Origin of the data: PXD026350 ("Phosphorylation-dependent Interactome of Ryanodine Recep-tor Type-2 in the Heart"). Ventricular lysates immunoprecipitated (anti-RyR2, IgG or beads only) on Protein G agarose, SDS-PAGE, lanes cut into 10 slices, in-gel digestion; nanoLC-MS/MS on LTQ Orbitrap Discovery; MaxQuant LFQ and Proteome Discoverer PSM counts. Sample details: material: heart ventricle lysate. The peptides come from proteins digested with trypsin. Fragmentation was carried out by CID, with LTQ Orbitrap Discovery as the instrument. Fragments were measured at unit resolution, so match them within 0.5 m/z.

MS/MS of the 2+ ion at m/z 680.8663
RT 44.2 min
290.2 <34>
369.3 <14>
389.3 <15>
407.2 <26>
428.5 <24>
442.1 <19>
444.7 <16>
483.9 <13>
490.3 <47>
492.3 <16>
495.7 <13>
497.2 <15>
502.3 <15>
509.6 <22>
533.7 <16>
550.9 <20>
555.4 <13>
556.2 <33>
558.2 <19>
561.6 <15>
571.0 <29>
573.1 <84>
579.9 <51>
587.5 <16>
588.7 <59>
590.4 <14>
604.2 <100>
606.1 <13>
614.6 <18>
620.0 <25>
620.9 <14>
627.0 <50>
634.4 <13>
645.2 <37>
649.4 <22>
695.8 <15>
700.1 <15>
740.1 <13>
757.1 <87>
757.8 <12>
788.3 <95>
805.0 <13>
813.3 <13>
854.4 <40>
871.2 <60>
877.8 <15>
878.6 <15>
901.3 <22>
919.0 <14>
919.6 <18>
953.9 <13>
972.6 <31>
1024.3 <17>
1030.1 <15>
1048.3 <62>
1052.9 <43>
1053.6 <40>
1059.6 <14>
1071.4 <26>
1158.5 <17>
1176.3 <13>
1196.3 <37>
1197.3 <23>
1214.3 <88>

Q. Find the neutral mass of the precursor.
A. 1359.718 Da, where the mass equals 2 times (m/z − 1.00728).

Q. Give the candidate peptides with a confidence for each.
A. ALQEMLANTVE[Methyl]K
How sure: 0.90
Not ruled out: n/a

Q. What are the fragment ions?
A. 604.2 y5 | 788.3 y7 | 1214.3 b11 | 757.1 b7 | 573.1 b5 | 1048.3 y9 | 871.2 b8 | 588.7 y10^2 | 490.3 y4 | 645.2 y11^2 | 290.2 y2 | 556.2 b5-17 | 972.6 b9 | 1071.4 b10 | 442.1 b4 | 1158.5 y10-18 | 389.3 y3 | 1176.3 y10

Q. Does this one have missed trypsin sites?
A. The peptide contains none.